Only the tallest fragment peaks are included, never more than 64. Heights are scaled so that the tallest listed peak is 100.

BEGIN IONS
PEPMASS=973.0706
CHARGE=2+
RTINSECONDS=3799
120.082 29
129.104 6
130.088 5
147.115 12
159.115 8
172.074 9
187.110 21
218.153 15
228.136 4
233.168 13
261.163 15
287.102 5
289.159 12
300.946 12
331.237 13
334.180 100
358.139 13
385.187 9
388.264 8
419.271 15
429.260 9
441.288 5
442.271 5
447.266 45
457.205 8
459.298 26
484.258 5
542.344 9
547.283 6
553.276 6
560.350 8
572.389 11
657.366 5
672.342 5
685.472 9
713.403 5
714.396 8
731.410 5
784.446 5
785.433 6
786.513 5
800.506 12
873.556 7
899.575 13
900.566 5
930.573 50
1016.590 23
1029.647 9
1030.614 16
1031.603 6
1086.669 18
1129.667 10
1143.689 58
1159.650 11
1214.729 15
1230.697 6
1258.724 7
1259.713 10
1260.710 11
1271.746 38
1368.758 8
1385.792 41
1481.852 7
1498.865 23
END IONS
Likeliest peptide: SVFILNGAGGVGSTLIQLAK
Certainty: 99%
Elemental formula: C88H149N23O26 | Calculated monoisotopic mass: 1944.1044 Da | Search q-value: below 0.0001 | Order not fixed by the main ion series: S1-V2
What each peak is: 334.180 b3, 1143.689 y12, 930.573 y9, 447.266 b4, 1385.792 y15, 1271.746 y14, 120.082 F immonium, 459.298 y4, 1498.865 y16, 187.110 b2, 1086.669 y11, 1214.729 y13, 261.163 int. FI, 218.153 y2, 419.271 a4, 331.237 y3, 233.168 int. FI-CO, 147.115 y1, 572.389 y5, 1029.647 y10, 172.074 int. NG, 542.344 b5-H2O, 685.472 y6, 429.260 b4-H2O, 714.396 b7-NH3, 560.350 b5, 159.115 a2, 1368.758 y15-NH3, 1481.852 y16-NH3, 873.556 y8, 129.104 y1-H2O, 785.433 b8-NH3, 442.271 y4-NH3, 657.366 b6-NH3, 441.288 y4-H2O, 786.513 y7, 713.403 b7-H2O, 784.446 b8-H2O, 731.410 b7, 130.088 y1-NH3, 228.136 int. LN

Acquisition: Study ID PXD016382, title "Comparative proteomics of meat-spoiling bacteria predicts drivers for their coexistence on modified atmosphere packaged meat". Sample details: material: bacterial cells; medium: meat simulation medium; time: exponential growth phase. Cleaved with trypsin. Instrument = Q Exactive HF-X; fragmentation = HCD.